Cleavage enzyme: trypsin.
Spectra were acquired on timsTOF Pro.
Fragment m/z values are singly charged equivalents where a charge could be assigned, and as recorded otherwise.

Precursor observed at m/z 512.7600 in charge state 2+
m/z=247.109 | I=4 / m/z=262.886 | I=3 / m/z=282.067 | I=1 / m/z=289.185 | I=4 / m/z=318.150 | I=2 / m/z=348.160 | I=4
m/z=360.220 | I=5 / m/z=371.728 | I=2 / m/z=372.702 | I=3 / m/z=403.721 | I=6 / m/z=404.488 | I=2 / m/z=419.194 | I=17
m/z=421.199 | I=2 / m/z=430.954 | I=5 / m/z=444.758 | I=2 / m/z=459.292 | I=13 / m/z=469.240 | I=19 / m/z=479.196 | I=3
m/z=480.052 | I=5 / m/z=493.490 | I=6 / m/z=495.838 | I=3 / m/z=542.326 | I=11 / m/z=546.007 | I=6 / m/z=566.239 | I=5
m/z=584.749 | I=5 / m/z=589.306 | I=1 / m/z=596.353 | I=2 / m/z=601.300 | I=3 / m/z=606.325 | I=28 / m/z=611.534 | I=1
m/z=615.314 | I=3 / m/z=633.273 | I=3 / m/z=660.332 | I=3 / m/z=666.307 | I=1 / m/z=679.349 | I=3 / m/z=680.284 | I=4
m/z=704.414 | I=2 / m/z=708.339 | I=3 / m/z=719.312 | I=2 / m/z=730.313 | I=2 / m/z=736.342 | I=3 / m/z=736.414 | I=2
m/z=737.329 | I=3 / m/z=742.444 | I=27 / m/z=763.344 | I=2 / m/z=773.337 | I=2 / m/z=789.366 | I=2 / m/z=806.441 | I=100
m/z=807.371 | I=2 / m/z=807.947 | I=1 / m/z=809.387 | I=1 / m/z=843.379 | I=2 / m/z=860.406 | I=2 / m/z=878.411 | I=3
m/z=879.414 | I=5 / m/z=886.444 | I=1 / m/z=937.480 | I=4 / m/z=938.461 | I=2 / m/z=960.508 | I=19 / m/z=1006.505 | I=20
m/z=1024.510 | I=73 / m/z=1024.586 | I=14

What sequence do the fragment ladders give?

With m/z 512.7600 and charge 2+, the precursor has a neutral mass of 1023.505 Da.

Series: y; read from: C-terminus; start: water plus a proton (19.018):
y? 289.185: +270.167 = a gap (residues unknown)
y? 360.220: +71.035 = A
y? 459.292: +99.072 = V
y? 606.325: +147.033 = M(+15.99)
y? 806.441: +200.116 = possibly L/I + S, or T + V (order not shown)
y? 937.480: +131.039 = M
From the last y ion up to MH+: 87.03 = S

b series, N-terminal residue first, counted from a proton (1.007):
b? 419.194: +418.187 = a gap (residues unknown)
b? 566.239: +147.045 = M(+15.99)
b? 736.342: +170.103 = possibly A + V, or G + L/I (order not shown)
b? 807.371: +71.029 = A
b? 878.411: +71.040 = A
From the last b ion up to MH+ less water: 128.09 = K

Together the steps give SM[200.116]M(+15.99)VAAAK, with each open stretch written as its mass.

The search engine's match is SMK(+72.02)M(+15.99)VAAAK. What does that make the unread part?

200.116: K(+72.02), 200.116 by calculation
The peptide's calculated mass is 1023.509 Da.

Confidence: 0.90
Ions assigned: 806.441 y7; 1024.510 precursor; 606.325 y6; 742.444 y7-CH4SO; 469.240 y8^2; 419.194 b3; 459.292 y5; 542.326 y6-CH4SO; 403.721 y7^2; 360.220 y4; 566.239 b4; 289.185 y3; 937.480 y8; 348.160 internal K(+72.02)M(+15.99); 247.109 internal M(+15.99)V; 878.411 b8; 708.339 a6; 601.300 b5-CH4SO; 736.342 b6; 479.196 internal MK(+72.02)M(+15.99); 371.728 y7-CH4SO^2; 719.312 b6-NH3; 789.366 b7-H2O; 860.406 b8-H2O; 807.371 b7; 589.306 y6-NH3